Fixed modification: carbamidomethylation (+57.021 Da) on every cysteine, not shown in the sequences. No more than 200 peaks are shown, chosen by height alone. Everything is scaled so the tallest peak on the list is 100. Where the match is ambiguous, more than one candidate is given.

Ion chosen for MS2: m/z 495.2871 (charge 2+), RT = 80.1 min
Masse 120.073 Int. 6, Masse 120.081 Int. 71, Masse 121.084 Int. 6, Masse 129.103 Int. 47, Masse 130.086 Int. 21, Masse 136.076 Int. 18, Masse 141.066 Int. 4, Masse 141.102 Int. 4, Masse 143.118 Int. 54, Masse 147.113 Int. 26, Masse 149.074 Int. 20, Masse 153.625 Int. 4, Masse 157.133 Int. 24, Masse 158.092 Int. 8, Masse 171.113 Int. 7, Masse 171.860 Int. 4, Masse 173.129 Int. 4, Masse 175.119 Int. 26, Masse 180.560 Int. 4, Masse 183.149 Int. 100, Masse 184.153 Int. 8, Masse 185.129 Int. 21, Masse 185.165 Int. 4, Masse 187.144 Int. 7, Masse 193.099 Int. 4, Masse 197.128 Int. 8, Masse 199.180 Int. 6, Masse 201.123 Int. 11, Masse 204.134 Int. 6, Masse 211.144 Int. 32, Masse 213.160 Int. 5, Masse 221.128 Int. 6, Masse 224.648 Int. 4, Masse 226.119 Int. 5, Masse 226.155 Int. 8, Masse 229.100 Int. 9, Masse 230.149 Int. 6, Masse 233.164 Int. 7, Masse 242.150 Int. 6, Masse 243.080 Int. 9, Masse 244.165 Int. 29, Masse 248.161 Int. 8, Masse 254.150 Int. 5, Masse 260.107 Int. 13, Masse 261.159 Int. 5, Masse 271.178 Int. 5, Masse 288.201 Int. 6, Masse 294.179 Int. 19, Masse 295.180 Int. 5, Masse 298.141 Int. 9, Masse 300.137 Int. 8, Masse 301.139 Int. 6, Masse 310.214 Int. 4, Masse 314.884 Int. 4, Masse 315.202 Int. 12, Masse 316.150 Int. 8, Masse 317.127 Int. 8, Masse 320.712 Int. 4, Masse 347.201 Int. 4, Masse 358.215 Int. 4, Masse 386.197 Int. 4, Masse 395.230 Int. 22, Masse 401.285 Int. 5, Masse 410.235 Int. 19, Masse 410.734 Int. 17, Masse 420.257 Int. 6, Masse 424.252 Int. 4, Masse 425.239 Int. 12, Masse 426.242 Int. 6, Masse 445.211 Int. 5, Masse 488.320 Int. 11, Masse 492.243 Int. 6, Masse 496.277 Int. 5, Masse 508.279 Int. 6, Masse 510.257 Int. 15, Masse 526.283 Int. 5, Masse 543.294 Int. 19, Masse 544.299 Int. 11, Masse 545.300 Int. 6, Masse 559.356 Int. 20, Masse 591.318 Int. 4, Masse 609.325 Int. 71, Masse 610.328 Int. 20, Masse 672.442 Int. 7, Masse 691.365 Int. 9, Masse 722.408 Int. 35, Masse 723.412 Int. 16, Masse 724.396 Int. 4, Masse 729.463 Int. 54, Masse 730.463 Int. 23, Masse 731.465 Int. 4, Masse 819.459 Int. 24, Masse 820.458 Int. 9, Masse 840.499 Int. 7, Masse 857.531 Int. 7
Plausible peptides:
* GLPIVDTFK | very strong
Chemical formula: C47H76N10O13 | Calculated monoisotopic mass: 988.5593 Da | Intensity explained: 43% | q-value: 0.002 | Precursor neutral mass: 988.560 Da
Fragment matches: 120.081 -> Imm-F, 121.084 -> Imm-F isotope, 129.103 -> y1-H2O, 130.086 -> y1-NH3, 143.118 -> a2, 147.113 -> y1, 171.113 -> b2, 294.179 -> y2, 295.180 -> y2 isotope, 298.141 -> int(VDT-H2O), 310.214 -> int(PIV), 316.150 -> int(VDT), 395.230 -> y3, 410.235 -> y7++, 410.734 -> y7++ isotope, 425.239 -> int(PIVD), 426.242 -> int(PIVD) isotope, 492.243 -> y4-H2O, 510.257 -> y4, 591.318 -> y5-H2O, 609.325 -> y5, 610.328 -> y5 isotope, 722.408 -> y6, 723.412 -> y6 isotope, 819.459 -> y7, 820.458 -> y7 isotope

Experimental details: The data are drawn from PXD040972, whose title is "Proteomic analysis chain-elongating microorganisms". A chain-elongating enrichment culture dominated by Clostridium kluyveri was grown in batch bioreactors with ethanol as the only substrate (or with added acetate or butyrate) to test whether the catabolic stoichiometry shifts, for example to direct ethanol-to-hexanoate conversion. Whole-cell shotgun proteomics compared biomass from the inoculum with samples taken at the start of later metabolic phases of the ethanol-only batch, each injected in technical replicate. The sample: organism: Clostridium kluyveri-dominated enrichment culture; material: cell pellet; medium: mineral medium. Proteins were digested with trypsin. Note that the data were acquired on Q Exactive with HCD fragmentation.